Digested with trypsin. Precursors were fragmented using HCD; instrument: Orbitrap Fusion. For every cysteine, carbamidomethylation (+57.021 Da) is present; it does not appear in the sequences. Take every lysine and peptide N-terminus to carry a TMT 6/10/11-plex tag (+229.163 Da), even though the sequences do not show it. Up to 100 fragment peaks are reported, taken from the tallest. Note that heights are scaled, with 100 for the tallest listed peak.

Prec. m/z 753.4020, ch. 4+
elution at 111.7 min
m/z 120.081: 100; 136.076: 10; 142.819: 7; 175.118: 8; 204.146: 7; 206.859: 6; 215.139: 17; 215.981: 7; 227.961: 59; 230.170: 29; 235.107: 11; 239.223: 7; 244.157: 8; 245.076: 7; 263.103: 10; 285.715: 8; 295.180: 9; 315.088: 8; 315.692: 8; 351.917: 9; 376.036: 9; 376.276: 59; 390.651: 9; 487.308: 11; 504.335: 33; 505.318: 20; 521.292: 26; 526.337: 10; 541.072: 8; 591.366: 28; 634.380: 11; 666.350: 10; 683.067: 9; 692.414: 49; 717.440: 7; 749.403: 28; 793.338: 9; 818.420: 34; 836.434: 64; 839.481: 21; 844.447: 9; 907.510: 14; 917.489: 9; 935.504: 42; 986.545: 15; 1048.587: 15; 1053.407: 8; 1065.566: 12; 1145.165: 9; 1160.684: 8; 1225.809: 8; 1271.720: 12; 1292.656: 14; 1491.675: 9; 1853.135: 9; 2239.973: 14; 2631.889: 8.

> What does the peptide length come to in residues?
Residue count: 22.

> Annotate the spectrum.
376.276 [y1], 504.335 [y2], 591.366 [y3], 692.414 [y4], 839.481 [y5], 986.545 [y6], 1271.720 [y9], 917.489 [y14 2+], 521.292 [b2], 634.380 [b3], 749.403 [b4], 836.434 [b5], 935.504 [b6], 1048.587 [b7], 1292.656 [b9], 487.308 [y2-NH3], 244.157 [y2-NH3 2+], 818.420 [b5-H2O], 907.510 [a6], 215.139 [internal TL], 235.107 [internal DF-CO], 245.076 [internal ED], 263.103 [internal DF], 120.081 [immonium F], 136.076 [immonium Y], 230.170 [whole tag]

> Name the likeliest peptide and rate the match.
YQIDSVLEDFNSVTLAFFTSQK [99%]

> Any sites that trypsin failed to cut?
None were missed.

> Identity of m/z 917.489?
m/z 917.489 is due to y14 2+, that is, the last 14 residues (DFNSVTLAFFTSQK), charge 2+.

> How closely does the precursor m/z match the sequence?
Against the calculated m/z of 753.4008, the error is +1.6 ppm.

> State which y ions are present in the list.
y1, y2, y3, y4, y5, y6, y9 and y14.